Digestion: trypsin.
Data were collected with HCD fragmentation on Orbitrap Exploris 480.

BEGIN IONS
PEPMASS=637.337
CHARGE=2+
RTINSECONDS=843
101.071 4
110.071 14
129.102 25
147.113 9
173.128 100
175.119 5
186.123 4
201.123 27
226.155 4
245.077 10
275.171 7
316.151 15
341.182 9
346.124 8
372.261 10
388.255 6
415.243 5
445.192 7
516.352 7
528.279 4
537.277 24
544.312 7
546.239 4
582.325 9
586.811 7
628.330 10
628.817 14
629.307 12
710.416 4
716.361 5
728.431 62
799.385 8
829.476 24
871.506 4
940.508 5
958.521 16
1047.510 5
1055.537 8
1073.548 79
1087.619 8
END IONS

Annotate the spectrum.
147.113: y1, 275.171: y3, 388.255: y4, 516.352: y5, 728.431: y7, 829.476: y8, 415.243: y8 2+, 958.521: y9, 1073.548: y10, 537.277: y10 2+, 586.811: y11 2+, 201.123: b2, 316.151: b3, 445.192: b4, 546.239: b5, 129.102: y1-H2O, 710.416: y7-H2O, 940.508: y9-H2O, 1055.537: y10-H2O, 173.128: a2, 628.330: precursor-H2O 2+, 628.817: precursor-NH3 2+, 245.077: internal DE, 341.182: internal PDK, 346.124: internal DET, 582.325: internal PDKIGA

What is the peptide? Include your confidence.
TVDETPDKIGAK
P(correct): 0.99

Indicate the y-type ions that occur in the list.
y1, y3, y4, y5, y7, y8, y9, y10 and y11.

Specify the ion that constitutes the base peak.
Assignment for m/z 173.128: a2, i.e. the first 2 residues (TV), charge 1+, minus CO.

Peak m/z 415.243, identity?
The peak at m/z 415.243 comes from y8 2+, that is, the last 8 residues (TPDKIGAK), charge 2+.

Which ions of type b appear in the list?
b2, b3, b4 and b5.